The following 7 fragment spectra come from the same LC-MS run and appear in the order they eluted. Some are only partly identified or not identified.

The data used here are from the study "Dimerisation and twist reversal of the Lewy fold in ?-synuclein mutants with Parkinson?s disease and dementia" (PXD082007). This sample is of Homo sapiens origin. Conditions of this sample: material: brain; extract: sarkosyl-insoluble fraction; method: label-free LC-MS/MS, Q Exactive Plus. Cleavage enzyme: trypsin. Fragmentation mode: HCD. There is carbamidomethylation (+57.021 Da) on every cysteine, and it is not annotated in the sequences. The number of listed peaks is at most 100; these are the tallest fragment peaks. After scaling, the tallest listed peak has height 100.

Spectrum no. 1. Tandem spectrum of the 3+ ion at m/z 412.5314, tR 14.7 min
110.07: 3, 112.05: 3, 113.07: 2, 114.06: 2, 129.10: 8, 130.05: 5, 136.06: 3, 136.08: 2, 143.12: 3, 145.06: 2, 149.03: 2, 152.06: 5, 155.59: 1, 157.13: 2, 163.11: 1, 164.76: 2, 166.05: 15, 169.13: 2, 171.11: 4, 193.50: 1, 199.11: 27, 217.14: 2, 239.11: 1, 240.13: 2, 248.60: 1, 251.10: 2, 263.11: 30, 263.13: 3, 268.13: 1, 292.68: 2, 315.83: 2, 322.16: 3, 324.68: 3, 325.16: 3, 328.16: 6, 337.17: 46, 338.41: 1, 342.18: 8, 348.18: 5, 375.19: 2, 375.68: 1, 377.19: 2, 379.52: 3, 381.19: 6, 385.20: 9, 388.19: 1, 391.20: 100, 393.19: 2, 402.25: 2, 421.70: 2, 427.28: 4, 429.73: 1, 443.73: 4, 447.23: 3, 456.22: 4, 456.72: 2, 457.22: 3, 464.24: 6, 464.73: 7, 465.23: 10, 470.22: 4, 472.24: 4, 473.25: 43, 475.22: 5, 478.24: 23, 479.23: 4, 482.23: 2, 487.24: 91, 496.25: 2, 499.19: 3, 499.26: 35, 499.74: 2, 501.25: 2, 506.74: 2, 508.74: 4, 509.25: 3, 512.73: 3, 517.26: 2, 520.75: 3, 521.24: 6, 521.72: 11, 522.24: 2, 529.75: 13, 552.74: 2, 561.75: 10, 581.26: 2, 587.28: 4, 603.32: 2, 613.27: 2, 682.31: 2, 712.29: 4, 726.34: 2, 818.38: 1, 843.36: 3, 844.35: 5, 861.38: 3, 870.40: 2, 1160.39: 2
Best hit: ENKNINEAM(ox)R via the M+1 peak
Chance of being right: 0.75
Alternative assignments: none
Neutral mass: 1234.572 Da (M+1 peak)
Fragment assignments:
mz,ion
322.16,y2
348.18,b6-H2O^2
375.19,y6^2
393.19,y3
421.70,b7^2
457.22,b8^2
487.24,y8-H2O^2
496.25,y8^2
521.72,b9-H2O^2
522.24,y4

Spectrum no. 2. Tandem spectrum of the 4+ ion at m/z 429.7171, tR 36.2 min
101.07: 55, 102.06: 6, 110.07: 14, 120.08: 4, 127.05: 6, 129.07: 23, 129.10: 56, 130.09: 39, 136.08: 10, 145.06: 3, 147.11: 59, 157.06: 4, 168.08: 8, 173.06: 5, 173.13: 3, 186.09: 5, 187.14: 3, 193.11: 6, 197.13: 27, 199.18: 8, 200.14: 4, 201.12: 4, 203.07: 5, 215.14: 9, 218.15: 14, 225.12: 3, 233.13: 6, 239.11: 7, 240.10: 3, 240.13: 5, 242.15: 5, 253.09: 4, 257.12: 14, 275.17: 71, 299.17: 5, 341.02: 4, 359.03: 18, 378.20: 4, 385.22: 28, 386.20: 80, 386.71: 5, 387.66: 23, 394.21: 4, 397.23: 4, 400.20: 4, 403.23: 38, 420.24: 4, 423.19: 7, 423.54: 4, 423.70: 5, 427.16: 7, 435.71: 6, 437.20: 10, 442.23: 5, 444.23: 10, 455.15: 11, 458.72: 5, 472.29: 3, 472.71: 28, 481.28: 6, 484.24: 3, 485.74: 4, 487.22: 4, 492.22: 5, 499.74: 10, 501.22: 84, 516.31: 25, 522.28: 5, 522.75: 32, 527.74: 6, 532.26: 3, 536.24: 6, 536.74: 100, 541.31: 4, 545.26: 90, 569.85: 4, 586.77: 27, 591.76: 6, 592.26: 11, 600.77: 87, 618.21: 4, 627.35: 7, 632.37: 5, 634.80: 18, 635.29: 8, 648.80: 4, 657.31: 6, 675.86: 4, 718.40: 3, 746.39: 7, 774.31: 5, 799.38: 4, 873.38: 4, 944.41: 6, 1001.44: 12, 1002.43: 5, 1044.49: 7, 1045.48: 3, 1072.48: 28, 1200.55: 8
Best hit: SDDHYRVAGAQIQGAK
Chance of being right: 0.99
Alternative assignments: none
Elemental formula: C72H114N24O25; Calculated mass: 1714.8387 Da; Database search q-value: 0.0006; Protein's organism: Homo sapiens; Neutral mass: 1714.839 Da
Fragment assignments:
mz,ion
101.07,imm(Q)
110.07,imm(H)
129.07,internal-AG
129.10,y1-H2O
130.09,y1-NH3
136.08,imm(Y)
147.11,y1
186.09,internal-QG
200.14,y2-H2O
201.12,y2-NH3
203.07,b2
218.15,y2
242.15,internal-QI
253.09,internal-DH
257.12,internal-GAQ
275.17,y3
299.17,internal-IQG
378.20,y8-NH3^2
385.22,y4-H2O
386.20,y4-NH3
387.66,b6^2
403.23,y4
427.16,a4
437.20,b7^2
455.15,b4
472.71,b8^2
492.22,b9-H2O^2
501.22,b9^2
516.31,y5
527.74,b10-H2O^2
536.74,b10^2
541.31,y11-NH3^2
591.76,b11-H2O^2
592.26,b11-NH3^2
600.77,b11^2
618.21,b5
627.35,y6-NH3
648.80,b12-NH3^2
657.31,b12^2
774.31,b6
873.38,b7
1001.44,b9
1044.49,a10
1072.48,b10
1200.55,b11

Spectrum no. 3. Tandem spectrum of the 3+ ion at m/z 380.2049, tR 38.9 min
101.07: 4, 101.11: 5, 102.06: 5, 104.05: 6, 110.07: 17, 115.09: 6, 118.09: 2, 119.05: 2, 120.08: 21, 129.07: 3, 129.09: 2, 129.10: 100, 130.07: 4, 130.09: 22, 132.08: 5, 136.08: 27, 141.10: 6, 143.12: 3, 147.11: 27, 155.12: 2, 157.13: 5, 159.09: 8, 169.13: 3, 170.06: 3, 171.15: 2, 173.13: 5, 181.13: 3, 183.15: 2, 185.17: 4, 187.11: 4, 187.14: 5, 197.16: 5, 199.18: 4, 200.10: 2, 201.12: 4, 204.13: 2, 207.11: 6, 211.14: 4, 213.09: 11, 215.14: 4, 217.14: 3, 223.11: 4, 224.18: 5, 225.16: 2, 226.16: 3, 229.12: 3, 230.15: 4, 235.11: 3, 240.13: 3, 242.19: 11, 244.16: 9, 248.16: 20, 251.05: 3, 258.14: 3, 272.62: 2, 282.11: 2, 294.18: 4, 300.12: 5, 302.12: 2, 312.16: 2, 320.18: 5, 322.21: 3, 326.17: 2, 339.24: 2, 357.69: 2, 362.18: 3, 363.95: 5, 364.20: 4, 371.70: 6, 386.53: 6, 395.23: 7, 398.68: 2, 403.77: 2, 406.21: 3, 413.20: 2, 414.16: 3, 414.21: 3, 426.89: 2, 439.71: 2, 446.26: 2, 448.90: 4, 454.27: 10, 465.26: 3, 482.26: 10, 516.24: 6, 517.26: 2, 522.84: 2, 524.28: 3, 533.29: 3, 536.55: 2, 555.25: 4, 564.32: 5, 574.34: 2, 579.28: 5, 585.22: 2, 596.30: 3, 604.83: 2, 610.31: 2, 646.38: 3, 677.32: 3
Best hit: KLPDSNSFTK via the M+2 peak
Chance of being right: 0.99
Alternative assignments: none
Elemental formula: C50H81N13O17; Calculated mass: 1135.5873 Da; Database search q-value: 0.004; Protein's organism: Homo sapiens; Neutral mass: 1137.593 Da (M+2 peak)
Fragment assignments:
mz,ion
101.11,a1
120.08,imm(F)
129.10,y1-H2O
130.09,y1-NH3
147.11,y1
224.18,b2-H2O
225.16,b2-NH3
230.15,y2-H2O
242.19,b2
248.16,y2
282.11,internal-PDS-H2O
300.12,internal-PDS
322.21,b3-NH3
326.17,internal-LPD
339.24,b3
395.23,y3
413.20,internal-LPDS
454.27,b4
482.26,y4
579.28,y5-NH3
596.30,y5

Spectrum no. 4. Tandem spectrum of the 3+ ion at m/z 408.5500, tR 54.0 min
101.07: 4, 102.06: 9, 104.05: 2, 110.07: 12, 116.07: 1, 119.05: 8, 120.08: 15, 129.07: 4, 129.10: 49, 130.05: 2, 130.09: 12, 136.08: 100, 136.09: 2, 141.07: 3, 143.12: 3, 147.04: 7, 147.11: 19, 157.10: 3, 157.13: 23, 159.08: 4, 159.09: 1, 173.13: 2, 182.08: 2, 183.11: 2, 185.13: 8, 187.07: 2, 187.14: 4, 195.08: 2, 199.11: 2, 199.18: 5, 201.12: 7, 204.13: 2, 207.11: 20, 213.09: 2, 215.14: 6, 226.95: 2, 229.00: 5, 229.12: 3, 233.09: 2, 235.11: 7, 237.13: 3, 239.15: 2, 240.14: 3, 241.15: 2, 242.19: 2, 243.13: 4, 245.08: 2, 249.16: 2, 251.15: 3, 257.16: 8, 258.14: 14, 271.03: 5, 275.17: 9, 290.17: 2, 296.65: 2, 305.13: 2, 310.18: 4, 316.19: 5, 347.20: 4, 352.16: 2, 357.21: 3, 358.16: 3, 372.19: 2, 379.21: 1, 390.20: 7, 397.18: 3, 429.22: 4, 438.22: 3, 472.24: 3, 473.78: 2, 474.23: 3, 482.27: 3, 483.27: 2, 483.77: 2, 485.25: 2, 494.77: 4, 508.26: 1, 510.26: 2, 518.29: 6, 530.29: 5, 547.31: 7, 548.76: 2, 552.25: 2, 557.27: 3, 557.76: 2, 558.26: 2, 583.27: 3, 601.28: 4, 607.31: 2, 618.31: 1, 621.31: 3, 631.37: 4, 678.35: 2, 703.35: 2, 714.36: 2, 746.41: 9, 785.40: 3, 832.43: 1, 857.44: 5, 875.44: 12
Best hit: YAIEDLKDQK via the M+1 peak
Chance of being right: 0.99
Alternative assignments: none
Elemental formula: C54H87N13O19; Calculated mass: 1221.6241 Da; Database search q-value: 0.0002; Protein's organism: Homo sapiens; Neutral mass: 1222.628 Da (M+1 peak)
Fragment assignments:
mz,ion
101.07,imm(Q)
102.06,imm(E)
129.10,y1-H2O
130.09,y1-NH3
136.08,imm(Y)
147.11,y1
157.13,internal-AI-CO
185.13,internal-AI
201.12,internal-DL-CO
207.11,a2
215.14,internal-IE-CO
229.12,internal-DL
235.11,b2
242.19,internal-LK
243.13,internal-IE
245.08,internal-ED
257.16,y2-H2O
258.14,y2-NH3
275.17,y2
316.19,y5^2
357.21,internal-DLK
358.16,internal-IED
372.19,y3-H2O
390.20,y3
438.22,y7^2
472.24,internal-DLKD
494.77,y8^2
518.29,y4
530.29,y9^2
631.37,y5
746.41,y6
857.44,y7-H2O
875.44,y7

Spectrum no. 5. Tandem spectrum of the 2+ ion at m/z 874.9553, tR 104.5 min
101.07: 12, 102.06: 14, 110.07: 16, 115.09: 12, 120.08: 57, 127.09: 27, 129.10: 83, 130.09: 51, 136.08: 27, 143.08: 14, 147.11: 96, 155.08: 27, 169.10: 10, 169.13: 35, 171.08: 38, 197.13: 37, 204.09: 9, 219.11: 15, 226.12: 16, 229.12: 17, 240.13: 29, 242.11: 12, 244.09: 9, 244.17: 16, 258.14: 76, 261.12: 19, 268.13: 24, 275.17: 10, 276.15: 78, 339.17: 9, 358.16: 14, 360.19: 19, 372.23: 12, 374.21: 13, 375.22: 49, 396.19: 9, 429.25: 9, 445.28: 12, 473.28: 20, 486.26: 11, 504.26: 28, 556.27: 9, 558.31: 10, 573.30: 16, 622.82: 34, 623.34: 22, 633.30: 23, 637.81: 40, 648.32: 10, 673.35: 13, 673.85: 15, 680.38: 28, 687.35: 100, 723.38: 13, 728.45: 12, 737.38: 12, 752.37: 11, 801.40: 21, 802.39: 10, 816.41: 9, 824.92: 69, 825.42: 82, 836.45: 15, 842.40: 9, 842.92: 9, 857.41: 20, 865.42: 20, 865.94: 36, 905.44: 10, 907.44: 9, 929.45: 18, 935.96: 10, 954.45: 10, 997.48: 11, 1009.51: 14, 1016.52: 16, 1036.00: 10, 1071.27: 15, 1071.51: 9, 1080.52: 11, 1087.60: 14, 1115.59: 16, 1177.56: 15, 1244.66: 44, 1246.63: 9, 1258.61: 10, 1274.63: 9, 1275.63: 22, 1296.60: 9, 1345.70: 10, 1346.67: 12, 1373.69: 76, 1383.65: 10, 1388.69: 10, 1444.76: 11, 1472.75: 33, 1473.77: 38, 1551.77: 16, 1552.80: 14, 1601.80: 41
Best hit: VPYIVRQCVEEVEK via the M+1 peak
Chance of being right: 0.99
Alternative assignments: none
Elemental formula: C77H126N20O24S; Calculated mass: 1746.8975 Da; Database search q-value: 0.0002; Protein's organism: Homo sapiens; Neutral mass: 1747.896 Da (M+1 peak)
Fragment assignments:
mz,ion
101.07,imm(Q)
102.06,imm(E)
129.10,y1-H2O
130.09,y1-NH3
136.08,imm(Y)
147.11,y1
169.13,a2
197.13,b2
229.12,internal-VE
258.14,y2-H2O
261.12,internal-PY
276.15,y2
358.16,internal-VEE
360.19,b3
375.22,y3
473.28,b4
486.26,y4-H2O
504.26,y4
558.31,b9^2
622.82,b10^2
633.30,y5
687.35,b11^2
728.45,b6
801.40,b13^2
816.41,y13-NH3^2
824.92,y13^2
825.42,y13^2 13C
865.94,p-NH3^2
1016.52,b8
1087.60,a9
1115.59,b9
1244.66,b10
1258.61,y10-NH3
1275.63,y10
1345.70,a11
1373.69,b11
1444.76,a12
1472.75,b12
1473.77,b12 13C
1551.77,y12
1601.80,b13

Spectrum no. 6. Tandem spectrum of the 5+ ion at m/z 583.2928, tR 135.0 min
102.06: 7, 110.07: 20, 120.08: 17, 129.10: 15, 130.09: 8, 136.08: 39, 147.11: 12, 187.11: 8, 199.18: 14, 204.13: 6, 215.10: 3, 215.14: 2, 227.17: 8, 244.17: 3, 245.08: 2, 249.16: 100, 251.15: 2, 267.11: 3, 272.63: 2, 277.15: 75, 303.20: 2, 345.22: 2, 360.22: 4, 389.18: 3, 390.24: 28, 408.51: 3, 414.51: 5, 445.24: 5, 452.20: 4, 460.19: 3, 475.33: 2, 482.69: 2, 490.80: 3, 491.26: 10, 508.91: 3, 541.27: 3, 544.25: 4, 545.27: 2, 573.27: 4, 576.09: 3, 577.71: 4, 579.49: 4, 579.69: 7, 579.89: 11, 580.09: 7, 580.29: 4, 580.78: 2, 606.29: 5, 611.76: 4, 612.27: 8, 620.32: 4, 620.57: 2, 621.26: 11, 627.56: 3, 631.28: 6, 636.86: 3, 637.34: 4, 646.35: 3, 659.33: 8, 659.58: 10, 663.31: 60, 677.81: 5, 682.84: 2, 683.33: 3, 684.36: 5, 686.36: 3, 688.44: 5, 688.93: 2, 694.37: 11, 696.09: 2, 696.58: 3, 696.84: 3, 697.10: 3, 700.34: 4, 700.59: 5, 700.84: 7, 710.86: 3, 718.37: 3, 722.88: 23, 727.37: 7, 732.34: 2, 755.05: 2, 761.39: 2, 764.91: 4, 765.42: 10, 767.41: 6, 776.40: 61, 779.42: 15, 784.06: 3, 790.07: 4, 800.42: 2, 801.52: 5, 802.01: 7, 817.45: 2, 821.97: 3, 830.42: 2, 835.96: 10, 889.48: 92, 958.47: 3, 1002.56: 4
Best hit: LAARALIRDYEDGILHENETSHEMK via the M+1 peak
Chance of being right: 0.99
Alternative assignments: none
Elemental formula: C124H199N37O42S; Calculated mass: 2910.4294 Da; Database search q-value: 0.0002; Protein's organism: Homo sapiens; Neutral mass: 2911.428 Da (M+1 peak)
Fragment assignments:
mz,ion
102.06,imm(E)
110.07,imm(H)
129.10,y1-H2O
130.09,y1-NH3
136.08,imm(Y)
147.11,y1
272.63,y4^2
389.18,y3-H2O
414.51,y10^3
452.20,y11^3
490.80,b9^2
508.91,y13^3
544.25,y4
579.49,p-H2O^5
579.69,p-NH3^5
579.89,p-NH3^5 13C
580.09,p-NH3^5 13C2
580.29,p-NH3^5 13C3
612.27,y10-H2O^2
621.26,y10^2
631.28,y5
636.86,b11^2
646.35,b17^3
677.81,y11^2
684.36,b18^3
694.37,b12^2
722.88,b13^2
727.37,b19^3
732.34,y6
779.42,b14^2
790.07,b21^3
835.96,b15^2

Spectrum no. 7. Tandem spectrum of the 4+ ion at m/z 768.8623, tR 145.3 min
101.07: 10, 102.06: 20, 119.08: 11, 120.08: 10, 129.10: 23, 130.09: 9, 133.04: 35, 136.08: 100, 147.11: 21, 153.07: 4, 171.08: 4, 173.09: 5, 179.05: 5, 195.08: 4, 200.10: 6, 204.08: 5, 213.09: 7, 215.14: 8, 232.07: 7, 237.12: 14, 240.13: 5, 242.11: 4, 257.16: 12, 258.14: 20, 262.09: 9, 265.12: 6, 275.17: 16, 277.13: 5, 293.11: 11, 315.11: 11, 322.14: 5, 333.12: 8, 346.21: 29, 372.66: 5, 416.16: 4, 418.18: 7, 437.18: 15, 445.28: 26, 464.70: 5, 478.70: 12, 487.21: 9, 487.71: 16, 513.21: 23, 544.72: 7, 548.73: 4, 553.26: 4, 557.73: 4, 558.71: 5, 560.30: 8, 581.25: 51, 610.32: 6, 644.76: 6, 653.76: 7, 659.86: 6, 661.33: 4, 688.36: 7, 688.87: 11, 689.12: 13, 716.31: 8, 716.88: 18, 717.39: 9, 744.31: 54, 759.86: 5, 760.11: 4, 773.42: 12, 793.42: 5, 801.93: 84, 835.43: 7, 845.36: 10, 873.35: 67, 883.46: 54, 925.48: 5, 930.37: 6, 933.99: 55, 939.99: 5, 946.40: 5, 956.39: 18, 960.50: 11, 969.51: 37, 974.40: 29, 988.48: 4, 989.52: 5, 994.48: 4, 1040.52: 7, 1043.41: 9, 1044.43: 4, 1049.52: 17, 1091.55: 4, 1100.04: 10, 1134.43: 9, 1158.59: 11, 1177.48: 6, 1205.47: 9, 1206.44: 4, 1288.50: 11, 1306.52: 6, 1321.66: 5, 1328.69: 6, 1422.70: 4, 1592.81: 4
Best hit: RCTYYETCATYGLNVERVFQDVAQK via the M+1 peak
Chance of being right: 0.99
Alternative assignments: none
Elemental formula: C133H203N37O43S2; Calculated mass: 3070.4277 Da; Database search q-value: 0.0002; Neutral mass: 3071.420 Da (M+1 peak)
Fragment assignments:
mz,ion
101.07,imm(Q)
102.06,imm(E)
120.08,imm(F)
129.10,y1-H2O
130.09,y1-NH3
133.04,imm(C(cam))
136.08,imm(Y)
147.11,y1
173.09,internal-AT
200.10,internal-AQ
204.08,internal-CA-CO
232.07,internal-CA
237.12,internal-TY-CO
257.16,y2-H2O
258.14,y2-NH3
262.09,internal-CT
265.12,internal-TY
275.17,y2
293.11,internal-YE
315.11,internal-TCA-H2O
322.14,internal-TYG
333.12,internal-TCA
346.21,y3
372.66,b5^2
418.18,b3
437.18,b6^2
445.28,y4
478.70,b7-H2O^2
487.71,b7^2
553.26,a4
558.71,b8-H2O^2
560.30,y5
581.25,b4
610.32,y10^2
644.76,b10-H2O^2
653.76,b10^2
659.86,y11^2
688.36,y6
716.31,a5
716.88,y12^2
744.31,b5
773.42,y13^2
793.42,y14-NH3^2
801.93,y14^2
835.43,y7
845.36,a6
873.35,b6
883.46,y15^2
925.48,y16-NH3^2
933.99,y16^2
946.40,a7
956.39,b7-H2O
960.50,y17-H2O^2
969.51,y17^2
974.40,b7
1040.52,y18-H2O^2
1049.52,y18^2
1100.04,y19^2
1134.43,b8
1177.48,a9
1205.47,b9
1288.50,b10-H2O
1306.52,b10